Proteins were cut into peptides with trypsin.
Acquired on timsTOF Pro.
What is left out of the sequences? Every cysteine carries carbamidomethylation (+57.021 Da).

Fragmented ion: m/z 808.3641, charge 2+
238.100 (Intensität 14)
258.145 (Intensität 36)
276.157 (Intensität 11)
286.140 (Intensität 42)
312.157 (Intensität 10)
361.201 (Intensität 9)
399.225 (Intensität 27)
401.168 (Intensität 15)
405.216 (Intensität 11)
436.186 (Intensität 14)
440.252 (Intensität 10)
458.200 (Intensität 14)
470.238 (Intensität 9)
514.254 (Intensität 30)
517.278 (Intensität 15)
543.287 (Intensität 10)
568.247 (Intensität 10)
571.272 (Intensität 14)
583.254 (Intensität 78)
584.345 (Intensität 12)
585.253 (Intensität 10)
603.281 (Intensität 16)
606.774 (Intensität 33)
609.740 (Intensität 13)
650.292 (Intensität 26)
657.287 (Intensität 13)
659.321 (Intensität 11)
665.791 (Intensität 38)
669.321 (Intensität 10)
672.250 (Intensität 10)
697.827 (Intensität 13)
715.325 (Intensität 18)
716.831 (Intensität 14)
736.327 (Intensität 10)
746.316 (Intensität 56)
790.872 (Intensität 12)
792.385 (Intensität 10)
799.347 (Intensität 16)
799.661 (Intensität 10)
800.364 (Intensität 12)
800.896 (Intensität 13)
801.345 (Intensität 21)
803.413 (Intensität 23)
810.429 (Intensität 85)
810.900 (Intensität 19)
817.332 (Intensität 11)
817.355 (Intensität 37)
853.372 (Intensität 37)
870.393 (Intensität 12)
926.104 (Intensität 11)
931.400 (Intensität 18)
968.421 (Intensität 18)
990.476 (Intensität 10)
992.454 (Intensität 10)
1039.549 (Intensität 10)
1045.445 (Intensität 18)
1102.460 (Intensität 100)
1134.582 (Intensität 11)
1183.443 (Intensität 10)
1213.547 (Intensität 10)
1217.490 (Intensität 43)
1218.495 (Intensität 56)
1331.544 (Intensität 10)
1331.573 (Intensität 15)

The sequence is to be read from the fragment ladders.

A precursor at m/z 808.3641 with charge 2+ means a neutral mass of 1614.714 Da.

y series | from C-terminus | start H2O + H+ (19.018):
y2 276.157: +257.139 = a gap (could be E + K, or R + T, in either order)
y3 436.186: +160.029 = C(+57.02)
y4 583.254: +147.068 = F
y5 746.316: +163.062 = Y
y6 817.355: +71.039 = A
y7 931.400: +114.045 = N
y8 1045.445: +114.045 = N
y9 1102.460: +57.015 = G
y10 1217.490: +115.030 = D
Subtract the last y ion from the whole peptide (MH+): 398.23 = a gap of unknown composition

b ions in order from the N-terminus, measured from a proton (1.007):
b 286.140: +285.133 = a gap (could be E + R, or V + W, in either order)
b 399.225: +113.085 = L/I
b 514.254: +115.029 = D
b 571.272: +57.018 = G
b 799.347: +228.075 = a gap (could be M + P, or N + N, in either order)
b 870.393: +71.046 = A

Sequence with mass gaps: [gap 285.133]LDGNNAYFC[gap 257.139]. L = Leu or Ile.

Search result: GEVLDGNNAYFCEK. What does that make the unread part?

Gap 285.133 -> GEV (285.132)
Gap 257.139 -> EK (257.138)
Calculated mass 1614.698 Da; observed 1614.714 Da.

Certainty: very high
Peak annotations:
1102.460  y9
583.254  y4
746.316  y5
1218.495  y10 iso1
1217.490  y10
286.140  b3
665.791  y11(2+)
853.372  b9-NH3
817.355  y6
258.145  a3
514.254  b5
399.225  b4
931.400  y7
715.325  y12(2+)
1045.445  y8
799.347  b8
571.272  b6
436.186  y3
870.393  b9
276.157  y2